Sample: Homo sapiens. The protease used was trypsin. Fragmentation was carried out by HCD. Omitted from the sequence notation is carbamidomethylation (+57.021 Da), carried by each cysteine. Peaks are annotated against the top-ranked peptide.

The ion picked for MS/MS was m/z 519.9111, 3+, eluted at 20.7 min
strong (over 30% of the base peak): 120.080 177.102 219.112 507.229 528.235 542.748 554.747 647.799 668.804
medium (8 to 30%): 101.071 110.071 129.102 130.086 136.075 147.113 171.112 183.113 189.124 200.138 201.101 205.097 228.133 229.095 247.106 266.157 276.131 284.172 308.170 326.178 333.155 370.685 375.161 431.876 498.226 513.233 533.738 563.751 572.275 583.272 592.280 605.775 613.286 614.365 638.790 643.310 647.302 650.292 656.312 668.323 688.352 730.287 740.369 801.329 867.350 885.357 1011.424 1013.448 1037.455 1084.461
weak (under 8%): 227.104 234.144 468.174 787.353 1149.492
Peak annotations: 147.11 [y1 +K], 284.17 [y2 +H], 513.23 [y4 +ND], 650.29 [y5 +H], 787.35 [y6 +H], 1013.45 [y8 +PE], 507.23 [y8++], 542.75 [y9++ +A], 592.28 [y10++ +V], 656.31 [y11++ +Q], 247.11 [b2 +[Acetyl]-GF], 375.16 [b3 +Q], 129.10 [y1-H2O], 130.09 [y1-NH3], 266.16 [y2-H2O], 498.23 [y8-H2O++], 533.74 [y9-H2O++], 583.27 [y10-H2O++], 647.30 [y11-H2O++], 647.80 [y11-NH3++], 229.10 [b2-H2O], 528.24 [b5-NH3], 219.11 [a2], 171.11 [internal-VA], 200.14 [internal-QV-CO], 228.13 [internal-QV], 276.13 [internal-FQ], 730.29 [internal-PEHHND], 101.07 [imm(Q)], 110.07 [imm(H)], 120.08 [imm(F)]
First choice: [Acetyl]-GFQVAPEHHNDHK, 99%
Theoretical neutral mass: 1556.7120 Da | Precursor mass error: -0.4 ppm | Bonds covered: 9 of 12 | Source protein: Cytoplasmic aconitate hydratase (ACO1, P21399) | Neutral mass: 1556.711 Da